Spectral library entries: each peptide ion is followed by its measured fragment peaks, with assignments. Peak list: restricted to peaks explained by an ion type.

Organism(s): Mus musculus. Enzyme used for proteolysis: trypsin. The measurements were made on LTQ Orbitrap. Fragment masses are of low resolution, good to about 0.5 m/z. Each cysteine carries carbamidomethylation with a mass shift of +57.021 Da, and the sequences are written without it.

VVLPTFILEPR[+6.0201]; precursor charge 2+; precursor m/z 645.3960
199.0 10 b2
278.2 17 y2
312.2 22 b3
407.2 25 y3
489.9 71 y8^2+
546.4 99 y9^2+
633.3 36 y5
636.2 40 p-H2O^2+
770.5 14 b7
883.5 20 b8
978.5 100 y8
979.6 45 y8 M+1
1012.6 13 b9
1091.8 18 y9
1092.8 10 y9 M+1
Conf.: 99%